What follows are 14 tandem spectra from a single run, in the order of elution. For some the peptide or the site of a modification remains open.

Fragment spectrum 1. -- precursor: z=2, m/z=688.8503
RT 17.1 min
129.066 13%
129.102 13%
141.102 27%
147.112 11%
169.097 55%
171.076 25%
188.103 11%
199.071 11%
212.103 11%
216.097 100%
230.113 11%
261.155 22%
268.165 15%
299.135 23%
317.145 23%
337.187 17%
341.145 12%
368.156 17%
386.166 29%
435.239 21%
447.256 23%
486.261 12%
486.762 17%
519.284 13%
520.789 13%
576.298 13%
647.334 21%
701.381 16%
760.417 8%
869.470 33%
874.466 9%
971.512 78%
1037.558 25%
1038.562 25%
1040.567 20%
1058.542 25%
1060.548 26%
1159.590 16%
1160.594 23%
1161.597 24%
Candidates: {"TNTSPNLAESVNK picked at isotope +2": 0.99}
Mods: none | Measured neutral mass: 1375.686 Da (M+2 peak)
Matched peaks: b2 = 216.097, y9 = 971.512, b4-H2O = 386.166, y10 = 1058.542, y11 2nd isotope = 1161.597, b3 = 317.145, b3-H2O = 299.135, y4 = 447.256, y11 isotope = 1160.594, y2 = 261.155, y6 = 647.334, y9 2+ isotope = 486.762, y11 = 1159.590, y1-H2O = 129.102, y5 = 576.298, y9 2+ = 486.261, a2 = 188.103, PN internal = 212.103, b2-NH3 = 199.071, y1 = 147.112, y8 = 874.466, y7 = 760.417

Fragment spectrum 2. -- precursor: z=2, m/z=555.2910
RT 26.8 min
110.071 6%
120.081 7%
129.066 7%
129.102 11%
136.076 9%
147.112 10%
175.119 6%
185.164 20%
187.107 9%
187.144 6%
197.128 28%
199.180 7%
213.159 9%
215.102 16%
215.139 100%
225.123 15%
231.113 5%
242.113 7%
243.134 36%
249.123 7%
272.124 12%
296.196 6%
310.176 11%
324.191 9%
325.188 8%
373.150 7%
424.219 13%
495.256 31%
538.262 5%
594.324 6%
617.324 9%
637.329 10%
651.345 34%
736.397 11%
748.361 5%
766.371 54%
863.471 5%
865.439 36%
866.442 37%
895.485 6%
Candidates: {"EIVDGVANYK picked at isotope +2": 0.99}
Mods: none | Measured neutral mass: 1108.567 Da (M+2 peak)
Matched peaks: a2 = 215.139, y7 = 766.371, y8 isotope = 866.442, y8 = 865.439, b2 = 243.134, y6 = 651.345, y4 = 495.256, IV-CO internal = 185.164, VD internal = 215.102, b2-H2O = 225.123, y3 = 424.219, VDG internal = 272.124, y1-H2O = 129.102, y2 = 310.176, y1 = 147.112, immonium Y = 136.076, b3-H2O = 324.191, IV internal = 213.159, VD-CO internal = 187.107, y5 = 594.324, y7-H2O = 748.361

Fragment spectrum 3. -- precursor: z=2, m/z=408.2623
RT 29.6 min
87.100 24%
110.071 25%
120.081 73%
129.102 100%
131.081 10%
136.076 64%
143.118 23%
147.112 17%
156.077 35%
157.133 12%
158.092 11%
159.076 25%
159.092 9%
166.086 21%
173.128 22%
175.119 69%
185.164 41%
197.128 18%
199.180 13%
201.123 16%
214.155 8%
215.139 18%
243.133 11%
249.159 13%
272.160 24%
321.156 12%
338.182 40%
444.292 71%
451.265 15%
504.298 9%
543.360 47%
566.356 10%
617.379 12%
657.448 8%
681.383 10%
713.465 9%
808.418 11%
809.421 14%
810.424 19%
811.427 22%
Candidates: {"TGLVGVIR picked at isotope +1": 0.99}
Mods: none | Measured neutral mass: 814.510 Da (M+1 peak)
Matched peaks: y4 = 444.292, y1 = 175.119, y5 = 543.360, b2 = 159.076, b3 = 272.160, y1-NH3 = 158.092, a2 = 131.081, y7 = 713.465

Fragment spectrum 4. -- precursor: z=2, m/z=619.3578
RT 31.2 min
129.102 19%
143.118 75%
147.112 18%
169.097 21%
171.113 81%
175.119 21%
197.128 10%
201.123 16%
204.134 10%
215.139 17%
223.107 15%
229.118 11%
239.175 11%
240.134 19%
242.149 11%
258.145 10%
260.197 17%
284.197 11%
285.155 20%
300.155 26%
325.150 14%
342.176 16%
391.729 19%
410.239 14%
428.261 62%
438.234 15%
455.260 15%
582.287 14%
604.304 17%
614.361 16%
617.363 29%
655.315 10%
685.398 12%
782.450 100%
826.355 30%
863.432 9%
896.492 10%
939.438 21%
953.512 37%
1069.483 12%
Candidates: {"VAIGNPASVPVGR picked at isotope +1": 0.99}
Mods: none | Measured neutral mass: 1236.701 Da (M+1 peak)
Matched peaks: y8 = 782.450, b2 = 171.113, a2 = 143.118, y4 = 428.261, y10 = 953.512, y1 = 175.119, PA internal = 169.097, IGN internal = 285.155, y8 2+ = 391.729, ASV-H2O internal = 240.134, y6 = 614.361, b5-NH3 = 438.234, b5 = 455.260, y7 = 685.398, AIG internal = 242.149, b3 = 284.197, VP internal = 197.128, y9 = 896.492, ASV internal = 258.145

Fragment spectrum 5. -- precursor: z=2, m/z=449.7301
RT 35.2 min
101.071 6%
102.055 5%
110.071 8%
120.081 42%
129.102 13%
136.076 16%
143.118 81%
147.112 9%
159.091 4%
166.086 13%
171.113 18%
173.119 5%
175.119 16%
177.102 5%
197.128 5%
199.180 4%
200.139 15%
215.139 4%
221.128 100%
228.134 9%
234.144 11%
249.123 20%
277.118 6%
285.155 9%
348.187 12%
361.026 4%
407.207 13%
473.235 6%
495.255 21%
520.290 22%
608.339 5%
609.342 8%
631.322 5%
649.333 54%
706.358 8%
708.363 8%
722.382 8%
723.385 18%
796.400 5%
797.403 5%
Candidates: {"TFEITMR picked at isotope +1": 0.99}
Mods: none | Measured neutral mass: 897.446 Da (M+1 peak)
Matched peaks: a2 = 221.128, y5 = 649.333, immonium F = 120.081, y4 = 520.290, b2 = 249.123, y1 = 175.119, y3 = 407.207, FE internal = 277.118, b4-H2O = 473.235, y6 isotope = 797.403, y6 = 796.400, y5-H2O = 631.322, IT-H2O internal = 197.128, immonium E = 102.055, IT internal = 215.139

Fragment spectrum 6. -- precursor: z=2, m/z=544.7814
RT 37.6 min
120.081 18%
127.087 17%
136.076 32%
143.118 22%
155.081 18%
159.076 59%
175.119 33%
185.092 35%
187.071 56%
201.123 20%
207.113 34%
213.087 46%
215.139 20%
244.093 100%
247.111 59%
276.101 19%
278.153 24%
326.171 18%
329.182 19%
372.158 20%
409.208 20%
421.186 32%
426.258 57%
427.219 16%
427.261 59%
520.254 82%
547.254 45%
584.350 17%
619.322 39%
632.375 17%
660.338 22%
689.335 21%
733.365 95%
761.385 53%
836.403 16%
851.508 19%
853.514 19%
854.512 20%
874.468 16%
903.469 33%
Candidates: {"DPITIGPDMK picked at isotope +2": 0.99}
Mods: none | Measured neutral mass: 1087.548 Da (M+2 peak)
Matched peaks: y7 = 761.385, b2 = 213.087, y5 = 547.254, a2 = 185.092, y2 = 278.153, y6 = 660.338, b4-H2O = 409.208, b3 = 326.171, y8 = 874.468, b4 = 427.219

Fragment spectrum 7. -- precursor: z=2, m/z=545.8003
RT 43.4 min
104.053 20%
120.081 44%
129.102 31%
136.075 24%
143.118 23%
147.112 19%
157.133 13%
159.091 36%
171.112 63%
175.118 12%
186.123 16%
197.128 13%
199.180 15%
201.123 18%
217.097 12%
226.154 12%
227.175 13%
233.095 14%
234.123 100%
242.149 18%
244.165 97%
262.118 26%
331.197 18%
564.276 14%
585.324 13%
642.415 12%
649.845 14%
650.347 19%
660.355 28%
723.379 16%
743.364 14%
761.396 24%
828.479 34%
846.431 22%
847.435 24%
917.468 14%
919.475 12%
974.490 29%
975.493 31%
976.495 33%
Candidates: {"NFGEVSLVPK picked at isotope +1": 0.50}
Measured neutral mass: 1089.586 Da (M+1 peak)
Matched peaks: a2 = 234.123, y2 = 244.165, immonium F = 120.081, y8 = 828.479, y1-H2O = 129.102, b2 = 262.118, b8 isotope = 847.435, b8 = 846.431, y1 = 147.112, y2-H2O = 226.154, y6 = 642.415

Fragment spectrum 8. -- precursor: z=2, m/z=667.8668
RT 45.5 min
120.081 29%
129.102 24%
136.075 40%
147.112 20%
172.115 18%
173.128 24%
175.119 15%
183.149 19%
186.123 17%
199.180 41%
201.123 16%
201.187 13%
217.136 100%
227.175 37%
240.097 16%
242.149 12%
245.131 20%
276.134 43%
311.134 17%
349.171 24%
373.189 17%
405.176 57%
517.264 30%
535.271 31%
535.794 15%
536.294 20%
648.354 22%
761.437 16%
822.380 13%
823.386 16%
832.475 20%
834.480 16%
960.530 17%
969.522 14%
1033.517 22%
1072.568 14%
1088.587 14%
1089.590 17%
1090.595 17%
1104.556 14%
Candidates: {"MIQQALLSVSDK picked at isotope +2": 0.99}
Mods: none | Measured neutral mass: 1333.719 Da (M+2 peak)
Matched peaks: a2 = 217.136, y5 = 535.271, y5-H2O = 517.264, y3 = 349.171, y1-H2O = 129.102, y6 = 648.354, b2 = 245.131, y8 = 832.475, y1 = 147.112, y10-H2O 2+ isotope = 536.294, b3 = 373.189, y9 = 960.530, y10 2nd isotope = 1090.595, y10 isotope = 1089.590, y7 = 761.437, y10-H2O 2+ = 535.794, y10 = 1088.587

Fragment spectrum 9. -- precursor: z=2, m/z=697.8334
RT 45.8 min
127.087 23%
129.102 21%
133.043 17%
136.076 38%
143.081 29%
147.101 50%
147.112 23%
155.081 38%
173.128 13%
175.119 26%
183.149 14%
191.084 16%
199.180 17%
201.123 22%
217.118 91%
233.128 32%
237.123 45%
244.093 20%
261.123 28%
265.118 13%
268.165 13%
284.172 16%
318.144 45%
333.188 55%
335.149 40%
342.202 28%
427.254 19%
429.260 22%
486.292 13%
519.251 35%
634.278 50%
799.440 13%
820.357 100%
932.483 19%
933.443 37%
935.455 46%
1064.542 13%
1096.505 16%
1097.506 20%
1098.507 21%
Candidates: {"AAGPYLWDADGTR picked at isotope +2": 0.99}
Mods: none | Measured neutral mass: 1393.652 Da (M+2 peak)
Matched peaks: y7 = 820.357, y3 = 333.188, y6 = 634.278, GPY internal = 318.144, immonium Y = 136.076, y8 = 933.443, y5 = 519.251, b2 = 143.081, y1 = 175.119, y9 2nd isotope = 1098.507, y9 isotope = 1097.506, ADG internal = 244.093, y9 = 1096.505

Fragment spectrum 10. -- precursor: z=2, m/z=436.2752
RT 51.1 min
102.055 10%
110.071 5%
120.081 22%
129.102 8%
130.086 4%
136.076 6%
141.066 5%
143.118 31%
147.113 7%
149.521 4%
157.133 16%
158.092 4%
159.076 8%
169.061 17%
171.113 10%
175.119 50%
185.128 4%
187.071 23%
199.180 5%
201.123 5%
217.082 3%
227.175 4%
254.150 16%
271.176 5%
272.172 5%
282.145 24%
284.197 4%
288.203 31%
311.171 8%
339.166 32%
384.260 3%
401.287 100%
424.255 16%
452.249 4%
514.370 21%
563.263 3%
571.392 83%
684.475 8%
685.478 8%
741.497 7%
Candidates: {"EGLGILLR picked at isotope +1": 0.99}
Mods: none | Measured neutral mass: 870.536 Da (M+1 peak)
Matched peaks: y3 = 401.287, y5 = 571.392, y1 = 175.119, b4-H2O = 339.166, GL-CO internal = 143.118, y2 = 288.203, b3-H2O = 282.145, b2 = 187.071, y4 = 514.370, b2-H2O = 169.061, a1 = 102.055, GL internal = 171.113, y6 isotope = 685.478, y6 = 684.475, a2 = 159.076, y7 = 741.497, y2-NH3 = 271.176, IL-CO internal = 199.180, LGI internal = 284.197, y1-NH3 = 158.092, IL internal = 227.175, b5-H2O = 452.249, y3-NH3 = 384.260

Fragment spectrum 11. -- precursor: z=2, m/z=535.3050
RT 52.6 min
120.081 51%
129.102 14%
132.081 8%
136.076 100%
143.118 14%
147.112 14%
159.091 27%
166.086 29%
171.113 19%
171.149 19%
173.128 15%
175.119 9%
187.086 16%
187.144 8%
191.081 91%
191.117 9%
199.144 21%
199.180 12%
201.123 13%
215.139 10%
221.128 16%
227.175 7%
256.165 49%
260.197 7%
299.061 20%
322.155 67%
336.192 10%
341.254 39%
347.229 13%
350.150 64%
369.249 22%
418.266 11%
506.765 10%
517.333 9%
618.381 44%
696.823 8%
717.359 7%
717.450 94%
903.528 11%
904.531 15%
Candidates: {"YWVTVASLK picked at isotope +3": 0.99}
Mods: none | Measured neutral mass: 1068.595 Da (M+3 peak)
Matched peaks: immonium Y = 136.076, y7 = 717.450, a2 = 322.155, b2 = 350.150, y6 = 618.381, immonium W = 159.091, VA internal = 171.113, y8 isotope = 904.531, y1-H2O = 129.102, VA-CO internal = 143.118, y1 = 147.112, y4-NH3 2+ = 201.123, y3 = 347.229, y4 = 418.266, y8 = 903.528, y5 = 517.333, y2 = 260.197

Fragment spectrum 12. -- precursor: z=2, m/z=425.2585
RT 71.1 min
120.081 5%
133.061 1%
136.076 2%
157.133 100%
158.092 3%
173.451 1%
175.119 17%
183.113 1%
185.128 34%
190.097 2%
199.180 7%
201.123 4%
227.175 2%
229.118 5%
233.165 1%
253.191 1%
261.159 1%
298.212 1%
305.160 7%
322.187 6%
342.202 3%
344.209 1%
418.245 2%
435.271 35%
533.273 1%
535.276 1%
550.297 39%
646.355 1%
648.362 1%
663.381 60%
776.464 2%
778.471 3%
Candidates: {"ALLDLFR picked at isotope +2": 0.99}
Mods: none | Measured neutral mass: 848.502 Da (M+2 peak)
Matched peaks: a2 = 157.133, y5 = 663.381, y4 = 550.297, y3 = 435.271, b2 = 185.128, y1 = 175.119, y2-NH3 = 305.160, LL-CO internal = 199.180, y2 = 322.187, LD internal = 229.118, immonium F = 120.081, LD-CO internal = 201.123, LLD internal = 342.202, y1-NH3 = 158.092, y6 = 776.464, LL internal = 227.175, y3-NH3 = 418.245, y4-NH3 = 533.273, y5-NH3 = 646.355, LF internal = 261.159, LF-CO internal = 233.165, b3 = 298.212

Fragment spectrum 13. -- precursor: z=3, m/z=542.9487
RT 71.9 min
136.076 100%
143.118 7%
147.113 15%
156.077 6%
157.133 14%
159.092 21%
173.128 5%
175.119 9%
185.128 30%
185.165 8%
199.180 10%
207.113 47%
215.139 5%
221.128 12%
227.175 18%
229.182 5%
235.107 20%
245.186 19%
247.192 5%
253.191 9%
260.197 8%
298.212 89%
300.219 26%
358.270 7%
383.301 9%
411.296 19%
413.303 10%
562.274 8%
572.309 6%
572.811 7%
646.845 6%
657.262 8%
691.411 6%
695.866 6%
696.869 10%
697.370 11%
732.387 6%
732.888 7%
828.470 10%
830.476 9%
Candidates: {"YATFWQHFGQVLK picked at isotope +2": 0.75}
Measured neutral mass: 1625.824 Da (M+2 peak)
Matched peaks: immonium Y = 136.076, a2 = 207.113, immonium W = 159.092, b2 = 235.107, y1 = 147.113, y7 = 828.470, y2 = 260.197, y11 2+ = 695.866, y6 = 691.411

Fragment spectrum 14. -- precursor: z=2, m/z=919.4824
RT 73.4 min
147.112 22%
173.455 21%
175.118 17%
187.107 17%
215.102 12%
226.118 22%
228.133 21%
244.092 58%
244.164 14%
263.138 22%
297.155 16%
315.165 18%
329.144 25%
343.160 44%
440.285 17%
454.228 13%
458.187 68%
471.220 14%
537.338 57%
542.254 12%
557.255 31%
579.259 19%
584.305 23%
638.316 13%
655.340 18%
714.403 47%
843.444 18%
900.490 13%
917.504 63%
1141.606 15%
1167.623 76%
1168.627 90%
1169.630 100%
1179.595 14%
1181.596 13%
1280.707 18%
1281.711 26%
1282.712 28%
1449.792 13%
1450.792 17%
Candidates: {"DVNEVLPQVEPEDLIK picked at isotope +1": 0.99}
Mods: none | Measured neutral mass: 1836.950 Da (M+1 peak)
Matched peaks: y10 2nd isotope = 1169.630, y10 isotope = 1168.627, y10 = 1167.623, b4 = 458.187, y6 = 714.403, VNE internal = 343.160, b5 = 557.255, y11 2nd isotope = 1282.712, y11 isotope = 1281.711, b3 = 329.144, y1 = 147.112, y11 = 1280.707, y7 = 843.444, a2 = 187.107, PQVE internal = 454.228, b2 = 215.102

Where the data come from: Proteolytic enzyme: trypsin. Measured on Orbitrap Fusion (HCD).